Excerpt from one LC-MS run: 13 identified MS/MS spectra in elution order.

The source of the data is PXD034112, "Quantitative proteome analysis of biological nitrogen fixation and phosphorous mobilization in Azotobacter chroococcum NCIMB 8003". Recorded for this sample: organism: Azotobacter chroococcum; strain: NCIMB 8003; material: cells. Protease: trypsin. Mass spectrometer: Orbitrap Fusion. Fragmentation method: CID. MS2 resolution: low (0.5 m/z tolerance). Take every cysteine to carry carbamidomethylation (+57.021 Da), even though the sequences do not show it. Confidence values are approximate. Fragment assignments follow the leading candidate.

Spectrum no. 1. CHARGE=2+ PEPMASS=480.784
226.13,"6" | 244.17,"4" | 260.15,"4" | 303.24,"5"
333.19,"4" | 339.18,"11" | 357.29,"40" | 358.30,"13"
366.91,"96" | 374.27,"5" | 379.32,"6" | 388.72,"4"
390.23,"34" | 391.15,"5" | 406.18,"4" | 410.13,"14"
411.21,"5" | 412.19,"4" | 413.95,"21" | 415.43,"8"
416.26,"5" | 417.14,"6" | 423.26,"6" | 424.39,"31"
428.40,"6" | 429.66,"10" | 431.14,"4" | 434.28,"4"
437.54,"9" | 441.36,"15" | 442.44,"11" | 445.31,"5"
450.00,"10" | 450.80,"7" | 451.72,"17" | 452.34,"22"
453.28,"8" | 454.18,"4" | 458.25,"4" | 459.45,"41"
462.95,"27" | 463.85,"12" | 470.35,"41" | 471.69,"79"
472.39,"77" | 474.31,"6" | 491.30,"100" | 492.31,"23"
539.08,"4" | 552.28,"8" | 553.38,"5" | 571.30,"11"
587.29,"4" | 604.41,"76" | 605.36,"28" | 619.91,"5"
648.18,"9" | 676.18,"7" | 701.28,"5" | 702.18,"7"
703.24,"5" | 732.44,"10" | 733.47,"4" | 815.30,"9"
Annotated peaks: y3 (333.19); y4 (390.23); y5 (491.30); y6 (604.41); y7 (732.44); y7²⁺ (366.91); y8²⁺ (424.39); b3 (357.29); b4 (470.35); b5 (571.30); y2-H2O (244.17); y5-NH3 (474.31); y8-H2O²⁺ (415.43); b3-H2O (339.18); b4-H2O (452.34); parent-H2O²⁺ (471.69); b3 isotope (358.30); y4 isotope (391.15); y5 isotope (492.31); y6 isotope (605.36); y7 isotope (733.47)
Putative IDs:
- LDKLTGASR: 0.99
Elemental formula: C40H73N13O14; Matched intensity: 60%; Backbone bonds with an ion: 6 of 8; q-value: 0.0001

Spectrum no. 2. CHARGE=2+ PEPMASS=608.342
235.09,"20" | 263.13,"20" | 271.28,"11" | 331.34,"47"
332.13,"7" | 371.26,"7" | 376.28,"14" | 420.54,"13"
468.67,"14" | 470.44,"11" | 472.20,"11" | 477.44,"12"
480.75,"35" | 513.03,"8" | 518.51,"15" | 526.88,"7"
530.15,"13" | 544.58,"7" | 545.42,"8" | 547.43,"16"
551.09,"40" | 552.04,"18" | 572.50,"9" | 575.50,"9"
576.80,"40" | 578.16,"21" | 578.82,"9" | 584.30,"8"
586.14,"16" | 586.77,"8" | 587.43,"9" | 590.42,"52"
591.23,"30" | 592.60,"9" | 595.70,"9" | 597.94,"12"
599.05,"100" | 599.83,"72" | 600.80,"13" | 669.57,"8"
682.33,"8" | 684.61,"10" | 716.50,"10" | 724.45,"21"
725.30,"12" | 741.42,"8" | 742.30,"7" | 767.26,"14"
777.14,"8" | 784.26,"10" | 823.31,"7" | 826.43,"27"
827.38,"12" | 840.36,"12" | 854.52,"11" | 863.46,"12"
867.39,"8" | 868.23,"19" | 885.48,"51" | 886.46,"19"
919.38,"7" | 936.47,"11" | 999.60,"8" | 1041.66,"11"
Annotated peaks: y2 (331.34); y4 (547.43); y6 (741.42); y6²⁺ (371.26); y7 (840.36); y8²⁺ (477.44); y9²⁺ (526.88); b2 (263.13); b3 (376.28); b6 (669.57); b8 (885.48); b9 (1041.66); y7-NH3 (823.31); b8-H2O (867.39); a2 (235.09); parent-H2O²⁺ (599.05); b8 isotope (886.46)
Putative IDs:
- YVLVGHSERR: 0.99
Elemental formula: C53H86N18O15; Matched intensity: 33%; Backbone bonds with an ion: 7 of 9; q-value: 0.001

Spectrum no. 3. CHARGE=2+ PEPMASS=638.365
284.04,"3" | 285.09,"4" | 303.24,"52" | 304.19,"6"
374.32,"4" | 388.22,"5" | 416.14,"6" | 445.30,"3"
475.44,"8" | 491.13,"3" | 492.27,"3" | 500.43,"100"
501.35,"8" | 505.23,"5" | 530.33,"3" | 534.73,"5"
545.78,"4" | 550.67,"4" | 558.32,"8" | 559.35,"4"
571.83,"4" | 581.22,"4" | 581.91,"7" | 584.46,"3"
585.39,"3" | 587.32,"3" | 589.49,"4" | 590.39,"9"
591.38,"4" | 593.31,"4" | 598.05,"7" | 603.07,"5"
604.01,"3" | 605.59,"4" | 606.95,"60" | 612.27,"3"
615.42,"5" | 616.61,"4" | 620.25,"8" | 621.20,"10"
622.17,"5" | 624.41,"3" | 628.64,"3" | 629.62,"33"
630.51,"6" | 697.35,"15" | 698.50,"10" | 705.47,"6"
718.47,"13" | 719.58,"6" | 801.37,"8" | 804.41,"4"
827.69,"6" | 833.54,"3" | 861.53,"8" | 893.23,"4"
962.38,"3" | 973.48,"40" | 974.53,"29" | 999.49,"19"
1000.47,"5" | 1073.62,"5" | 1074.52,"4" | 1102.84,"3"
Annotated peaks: y2 (303.24); y4 (475.44); y5 (590.39); y6 (718.47); y9 (999.49); y9²⁺ (500.43); b3 (374.32); b4 (445.30); b5 (558.32); b7 (801.37); b9 (973.48); parent-H2O²⁺ (629.62); b5 isotope (559.35); y5 isotope (591.38); y6 isotope (719.58); b9 isotope (974.53); y9 isotope (1000.47)
Putative IDs:
- YLPAIKDGDKR: 0.99
Elemental formula: C57H94N16O17; Matched intensity: 55%; Backbone bonds with an ion: 7 of 10; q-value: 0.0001

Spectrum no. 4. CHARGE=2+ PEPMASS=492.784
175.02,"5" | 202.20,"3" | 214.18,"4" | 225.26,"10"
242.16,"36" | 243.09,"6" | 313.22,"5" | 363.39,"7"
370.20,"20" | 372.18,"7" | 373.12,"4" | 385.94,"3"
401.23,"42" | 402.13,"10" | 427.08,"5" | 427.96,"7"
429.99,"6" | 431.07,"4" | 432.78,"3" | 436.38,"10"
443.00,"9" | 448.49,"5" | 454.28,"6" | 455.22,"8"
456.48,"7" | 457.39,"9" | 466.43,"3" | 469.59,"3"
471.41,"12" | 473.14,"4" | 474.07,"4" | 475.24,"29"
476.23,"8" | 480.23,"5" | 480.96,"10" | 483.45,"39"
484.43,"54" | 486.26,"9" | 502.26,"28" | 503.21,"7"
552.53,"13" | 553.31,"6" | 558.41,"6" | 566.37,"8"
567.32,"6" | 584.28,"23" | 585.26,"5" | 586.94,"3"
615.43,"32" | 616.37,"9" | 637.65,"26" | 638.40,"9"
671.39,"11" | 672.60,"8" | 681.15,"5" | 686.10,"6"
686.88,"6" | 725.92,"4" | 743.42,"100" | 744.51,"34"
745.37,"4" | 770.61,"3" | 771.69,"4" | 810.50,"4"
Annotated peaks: y3 (401.23); y4 (502.26); y5 (615.43); y6 (743.42); y6²⁺ (372.18); y7²⁺ (436.38); b2 (242.16); b3 (370.20); b5 (584.28); b7 (810.50); b2-NH3 (225.26); b5-H2O (566.37); a2 (214.18); y3 isotope (402.13); y4 isotope (503.21); b5 isotope (585.26); y5 isotope (616.37); y6 isotope (744.51)
Putative IDs:
- LQQLTPER: 0.99
Elemental formula: C42H73N13O14; Matched intensity: 49%; Backbone bonds with an ion: 6 of 7; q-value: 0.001

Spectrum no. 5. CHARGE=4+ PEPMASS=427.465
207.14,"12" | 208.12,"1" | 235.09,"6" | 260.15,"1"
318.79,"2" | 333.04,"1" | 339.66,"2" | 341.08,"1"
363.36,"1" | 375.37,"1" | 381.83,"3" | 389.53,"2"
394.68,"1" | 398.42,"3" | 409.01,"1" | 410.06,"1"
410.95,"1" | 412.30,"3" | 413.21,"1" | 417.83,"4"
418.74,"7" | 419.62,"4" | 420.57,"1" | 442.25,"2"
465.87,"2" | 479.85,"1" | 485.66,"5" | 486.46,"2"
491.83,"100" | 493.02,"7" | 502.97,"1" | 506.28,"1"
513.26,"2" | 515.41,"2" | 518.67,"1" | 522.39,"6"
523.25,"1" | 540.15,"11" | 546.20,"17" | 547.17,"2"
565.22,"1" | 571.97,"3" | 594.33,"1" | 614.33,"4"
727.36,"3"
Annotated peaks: y8²⁺ (522.39); y9²⁺ (571.97); y12³⁺ (491.83); y13³⁺ (546.20); b2 (235.09); y13-H2O³⁺ (540.15); a2 (207.14)
Putative IDs:
- AYSDKVIDHYENPR: 0.95
Elemental formula: C75H111N21O25; Matched intensity: 65%; Backbone bonds with an ion: 4 of 13; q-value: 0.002

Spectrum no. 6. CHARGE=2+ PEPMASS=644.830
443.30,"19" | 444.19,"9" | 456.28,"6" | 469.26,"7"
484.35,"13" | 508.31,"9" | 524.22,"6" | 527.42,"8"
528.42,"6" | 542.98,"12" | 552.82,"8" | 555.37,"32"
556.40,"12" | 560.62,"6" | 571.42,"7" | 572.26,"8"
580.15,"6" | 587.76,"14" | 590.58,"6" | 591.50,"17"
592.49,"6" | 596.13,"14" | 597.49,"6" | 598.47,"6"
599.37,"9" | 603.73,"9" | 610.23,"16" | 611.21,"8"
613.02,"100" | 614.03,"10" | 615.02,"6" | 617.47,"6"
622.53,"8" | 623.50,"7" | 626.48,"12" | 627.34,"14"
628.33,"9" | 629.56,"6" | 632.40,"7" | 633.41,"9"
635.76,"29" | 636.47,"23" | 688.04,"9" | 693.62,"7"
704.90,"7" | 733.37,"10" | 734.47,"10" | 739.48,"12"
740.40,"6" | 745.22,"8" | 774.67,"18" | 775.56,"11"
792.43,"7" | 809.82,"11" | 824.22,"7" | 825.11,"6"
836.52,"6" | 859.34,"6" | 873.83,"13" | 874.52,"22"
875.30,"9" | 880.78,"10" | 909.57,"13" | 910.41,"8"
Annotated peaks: y4 (508.31); y7 (836.52); y9²⁺ (542.98); parent-H2O²⁺ (635.76)
Putative IDs:
- FGFTSLKAM(+15.99)DR: 0.90
Elemental formula: C57H89N15O17S; Matched intensity: 8%; Backbone bonds with an ion: 3 of 10; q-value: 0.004

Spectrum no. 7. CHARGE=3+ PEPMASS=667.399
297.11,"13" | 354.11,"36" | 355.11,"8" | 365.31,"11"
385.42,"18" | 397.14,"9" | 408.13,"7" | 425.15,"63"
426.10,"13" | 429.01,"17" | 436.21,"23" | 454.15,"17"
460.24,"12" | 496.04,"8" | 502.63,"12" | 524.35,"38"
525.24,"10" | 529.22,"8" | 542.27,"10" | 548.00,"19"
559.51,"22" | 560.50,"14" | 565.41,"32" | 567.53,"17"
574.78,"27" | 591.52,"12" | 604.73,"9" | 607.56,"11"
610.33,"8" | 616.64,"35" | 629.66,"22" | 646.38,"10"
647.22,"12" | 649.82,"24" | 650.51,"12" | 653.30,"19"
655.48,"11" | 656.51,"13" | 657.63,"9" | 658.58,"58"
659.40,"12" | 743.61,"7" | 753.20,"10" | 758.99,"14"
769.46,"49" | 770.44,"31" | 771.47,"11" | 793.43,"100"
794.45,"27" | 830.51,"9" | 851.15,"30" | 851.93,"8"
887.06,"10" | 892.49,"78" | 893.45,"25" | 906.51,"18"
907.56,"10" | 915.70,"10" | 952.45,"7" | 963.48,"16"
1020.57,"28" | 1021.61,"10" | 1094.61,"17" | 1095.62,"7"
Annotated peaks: y4 (460.24); y5 (559.51); y7 (769.46); y7²⁺ (385.42); y10 (1094.61); y10²⁺ (548.00); y16³⁺ (591.52); b8 (906.51); b9²⁺ (502.63); b11²⁺ (616.64); y5-NH3 (542.27); b5-NH3 (565.41); y7 isotope (770.44); b8 isotope (907.56); y10 isotope (1095.62)
Putative IDs:
- VEKKPPQVPDIPIVSPTR: 0.90
Elemental formula: C91H154N24O26; Matched intensity: 24%; Backbone bonds with an ion: 6 of 17; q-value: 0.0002

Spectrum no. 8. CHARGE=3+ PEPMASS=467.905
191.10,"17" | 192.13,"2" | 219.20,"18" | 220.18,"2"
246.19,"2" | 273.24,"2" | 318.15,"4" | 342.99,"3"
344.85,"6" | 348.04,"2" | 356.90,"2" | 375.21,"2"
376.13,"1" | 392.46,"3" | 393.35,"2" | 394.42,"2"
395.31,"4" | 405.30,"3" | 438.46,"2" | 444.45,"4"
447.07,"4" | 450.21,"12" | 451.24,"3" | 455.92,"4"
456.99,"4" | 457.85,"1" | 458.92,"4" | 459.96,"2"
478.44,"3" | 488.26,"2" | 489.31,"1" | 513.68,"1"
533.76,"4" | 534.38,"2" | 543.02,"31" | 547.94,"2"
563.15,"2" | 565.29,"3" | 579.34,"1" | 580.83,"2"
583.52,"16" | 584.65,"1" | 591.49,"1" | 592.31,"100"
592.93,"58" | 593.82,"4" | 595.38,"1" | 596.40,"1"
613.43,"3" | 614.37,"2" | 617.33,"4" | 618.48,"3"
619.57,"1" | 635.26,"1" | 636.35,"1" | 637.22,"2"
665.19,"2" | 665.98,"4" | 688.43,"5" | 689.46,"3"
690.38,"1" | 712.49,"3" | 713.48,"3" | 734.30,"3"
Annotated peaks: y2 (246.19); y4 (450.21); y5 (565.29); y8²⁺ (478.44); y9²⁺ (543.02); y10²⁺ (592.31); y11²⁺ (665.98); b2 (219.20); b3 (318.15); b4 (447.07); y10-H2O²⁺ (583.52); a2 (191.10); y4 isotope (451.24)
Putative IDs:
- AFVEKDFDGFAR: 0.99
Elemental formula: C65H92N16O19; Matched intensity: 54%; Backbone bonds with an ion: 7 of 11; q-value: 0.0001

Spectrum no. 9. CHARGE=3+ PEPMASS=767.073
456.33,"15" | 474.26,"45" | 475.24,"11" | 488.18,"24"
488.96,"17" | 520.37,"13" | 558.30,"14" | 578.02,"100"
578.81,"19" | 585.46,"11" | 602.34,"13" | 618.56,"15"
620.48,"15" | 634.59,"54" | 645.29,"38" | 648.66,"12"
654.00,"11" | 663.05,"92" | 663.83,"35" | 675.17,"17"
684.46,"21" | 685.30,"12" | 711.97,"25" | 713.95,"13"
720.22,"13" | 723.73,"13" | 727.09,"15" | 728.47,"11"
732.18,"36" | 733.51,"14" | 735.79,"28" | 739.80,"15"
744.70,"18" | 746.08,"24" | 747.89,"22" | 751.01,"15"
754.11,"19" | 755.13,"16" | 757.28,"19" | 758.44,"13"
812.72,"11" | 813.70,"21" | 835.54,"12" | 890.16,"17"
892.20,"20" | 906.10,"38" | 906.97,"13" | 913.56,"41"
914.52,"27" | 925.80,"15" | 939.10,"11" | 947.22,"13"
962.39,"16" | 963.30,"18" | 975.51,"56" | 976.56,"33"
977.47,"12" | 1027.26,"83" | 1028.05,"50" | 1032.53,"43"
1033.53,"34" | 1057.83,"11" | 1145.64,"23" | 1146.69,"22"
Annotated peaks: y4 (474.26); y5 (602.34); y8 (975.51); y9 (1032.53); y10 (1145.64); y16²⁺ (906.10); y18²⁺ (1027.26); b9²⁺ (520.37); b10²⁺ (578.02); b11²⁺ (634.59); b12²⁺ (663.05); b16²⁺ (913.56); y17²⁺ or b17²⁺ (962.39); y4 isotope (475.24); y8 isotope (976.56); y9 isotope (1033.53)
Putative IDs:
- FVELADRHADLGPLYQPTEK: 0.99
Elemental formula: C104H159N27O32; Matched intensity: 44%; Backbone bonds with an ion: 8 of 19; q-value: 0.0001

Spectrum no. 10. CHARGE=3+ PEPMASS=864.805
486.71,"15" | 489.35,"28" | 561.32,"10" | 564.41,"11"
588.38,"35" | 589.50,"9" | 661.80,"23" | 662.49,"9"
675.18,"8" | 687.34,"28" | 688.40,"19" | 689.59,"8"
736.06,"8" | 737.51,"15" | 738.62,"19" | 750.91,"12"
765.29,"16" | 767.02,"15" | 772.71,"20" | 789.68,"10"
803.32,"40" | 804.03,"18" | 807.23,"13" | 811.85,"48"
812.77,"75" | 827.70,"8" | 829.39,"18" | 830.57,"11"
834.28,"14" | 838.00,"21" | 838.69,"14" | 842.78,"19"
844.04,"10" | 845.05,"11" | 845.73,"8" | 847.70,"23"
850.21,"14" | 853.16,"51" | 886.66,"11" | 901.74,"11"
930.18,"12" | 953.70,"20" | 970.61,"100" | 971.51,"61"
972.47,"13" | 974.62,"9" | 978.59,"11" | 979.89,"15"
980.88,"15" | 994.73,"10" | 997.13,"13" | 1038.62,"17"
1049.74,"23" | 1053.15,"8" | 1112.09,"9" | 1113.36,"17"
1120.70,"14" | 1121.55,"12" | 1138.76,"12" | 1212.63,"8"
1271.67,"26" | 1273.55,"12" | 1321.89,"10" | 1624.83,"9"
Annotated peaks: y4 (489.35); y5 (588.38); y6 (687.34); y9 (970.61); y12 (1271.67); y15²⁺ (772.71); b7 (737.51); b9 (978.59); b10 (1049.74); b11 (1120.70); b13 (1321.89); b16²⁺ (811.85); b19²⁺ (953.70); b15-H2O²⁺ (738.62); y5 isotope (589.50); y9 isotope (971.51); b11 isotope (1121.55)
Putative IDs:
- AVEAPLRQIAANSGDEPSVVVNEVK: 0.90
Elemental formula: C111H186N32O39; Matched intensity: 39%; Backbone bonds with an ion: 9 of 24; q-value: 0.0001

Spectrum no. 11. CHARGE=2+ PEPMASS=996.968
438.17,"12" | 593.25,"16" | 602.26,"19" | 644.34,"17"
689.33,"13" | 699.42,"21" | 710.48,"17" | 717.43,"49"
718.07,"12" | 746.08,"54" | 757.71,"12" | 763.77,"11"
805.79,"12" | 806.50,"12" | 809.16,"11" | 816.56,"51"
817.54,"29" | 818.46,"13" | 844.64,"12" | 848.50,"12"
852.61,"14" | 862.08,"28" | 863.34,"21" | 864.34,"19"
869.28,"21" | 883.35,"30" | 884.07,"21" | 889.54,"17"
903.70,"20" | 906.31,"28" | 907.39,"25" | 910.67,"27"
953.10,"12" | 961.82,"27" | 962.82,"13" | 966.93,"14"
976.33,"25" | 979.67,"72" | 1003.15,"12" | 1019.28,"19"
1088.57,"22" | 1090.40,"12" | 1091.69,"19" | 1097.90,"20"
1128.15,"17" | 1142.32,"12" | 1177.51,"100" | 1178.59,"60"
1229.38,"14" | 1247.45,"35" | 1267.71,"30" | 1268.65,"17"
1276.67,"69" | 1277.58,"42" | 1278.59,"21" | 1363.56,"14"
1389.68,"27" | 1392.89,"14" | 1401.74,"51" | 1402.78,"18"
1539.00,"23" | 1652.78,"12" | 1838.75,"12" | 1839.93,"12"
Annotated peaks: y5 (602.26); y6 (689.33); y7 (746.08); y8 (906.31); y9 (1019.28); y10 (1090.40); y11 (1177.51); y12 (1276.67); y13 (1389.68); b7 (717.43); b8 (816.56); b12 (1247.45); b7-H2O (699.42); b8 isotope (817.54); y11 isotope (1178.59); y12 isotope (1277.58)
Putative IDs:
- SAAMDKIVSALCGSSEETH: 0.99
Elemental formula: C80H133N23O32S2; Matched intensity: 41%; Backbone bonds with an ion: 9 of 18; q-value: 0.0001

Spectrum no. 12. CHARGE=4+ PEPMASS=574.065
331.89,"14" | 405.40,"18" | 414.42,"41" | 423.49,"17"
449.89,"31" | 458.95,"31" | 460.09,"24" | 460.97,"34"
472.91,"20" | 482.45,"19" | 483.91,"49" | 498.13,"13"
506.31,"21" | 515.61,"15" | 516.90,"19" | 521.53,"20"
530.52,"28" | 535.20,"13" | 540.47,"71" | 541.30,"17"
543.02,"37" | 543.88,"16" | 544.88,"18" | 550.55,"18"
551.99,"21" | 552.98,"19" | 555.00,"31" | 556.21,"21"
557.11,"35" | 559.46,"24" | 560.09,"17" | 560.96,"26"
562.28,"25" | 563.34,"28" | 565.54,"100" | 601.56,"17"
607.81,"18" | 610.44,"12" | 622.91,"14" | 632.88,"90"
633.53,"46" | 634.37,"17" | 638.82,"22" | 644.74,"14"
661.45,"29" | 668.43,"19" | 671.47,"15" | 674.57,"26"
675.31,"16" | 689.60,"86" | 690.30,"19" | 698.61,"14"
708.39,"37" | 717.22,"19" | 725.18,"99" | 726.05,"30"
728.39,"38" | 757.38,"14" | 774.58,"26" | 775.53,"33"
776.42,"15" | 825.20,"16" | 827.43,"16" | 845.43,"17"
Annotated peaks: y4 (565.54); y9²⁺ (540.47); y11²⁺ (632.88); y12²⁺ (689.60); y13²⁺ (725.18); y14²⁺ (774.58); y15²⁺ (825.20); y20³⁺ (708.39); b9 (845.43); b13²⁺ (607.81); b15²⁺ (728.39); b9-H2O (827.43); y13³⁺ or y8²⁺ (483.91)
Putative IDs:
- NGTDGSLTVAINALQSVSRPHR: 0.90
Elemental formula: C95H161N33O33; Matched intensity: 37%; Backbone bonds with an ion: 9 of 21; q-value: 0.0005

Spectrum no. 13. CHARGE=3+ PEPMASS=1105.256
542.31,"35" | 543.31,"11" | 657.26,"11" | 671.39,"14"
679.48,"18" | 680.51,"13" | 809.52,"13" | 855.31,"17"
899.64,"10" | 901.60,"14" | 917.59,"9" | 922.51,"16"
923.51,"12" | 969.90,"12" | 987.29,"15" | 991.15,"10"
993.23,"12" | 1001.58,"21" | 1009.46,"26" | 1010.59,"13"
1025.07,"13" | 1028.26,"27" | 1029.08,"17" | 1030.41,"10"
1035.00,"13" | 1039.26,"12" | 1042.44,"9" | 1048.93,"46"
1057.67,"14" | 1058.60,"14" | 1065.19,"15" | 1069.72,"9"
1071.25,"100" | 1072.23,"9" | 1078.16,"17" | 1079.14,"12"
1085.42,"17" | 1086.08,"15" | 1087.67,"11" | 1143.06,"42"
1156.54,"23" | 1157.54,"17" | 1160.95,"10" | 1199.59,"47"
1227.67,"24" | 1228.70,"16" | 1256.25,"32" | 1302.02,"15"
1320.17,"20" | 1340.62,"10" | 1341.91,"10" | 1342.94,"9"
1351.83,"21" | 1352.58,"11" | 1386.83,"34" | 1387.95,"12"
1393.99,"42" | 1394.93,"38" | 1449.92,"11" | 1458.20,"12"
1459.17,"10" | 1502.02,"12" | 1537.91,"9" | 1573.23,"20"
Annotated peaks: y6 (542.31); y7 (679.48); y9 (922.51); y10 (1009.46); y11 (1156.54); y12 (1227.67); y13 (1340.62); y17²⁺ (855.31); y20²⁺ (1028.26); y22²⁺ (1143.06); y23²⁺ (1199.59); y25²⁺ (1320.17); y26²⁺ (1393.99); y30³⁺ (1048.93); b9 (917.59); b26²⁺ (1386.83); y6 isotope (543.31); y9 isotope (923.51); y10 isotope (1010.59); y11 isotope (1157.54); y12 isotope (1228.70)
Putative IDs:
- AVAGTQFEILNDAFKGPTLIAFSNEHPGAAAR: 0.90
Elemental formula: C149H229N41O45; Matched intensity: 43%; Backbone bonds with an ion: 14 of 31; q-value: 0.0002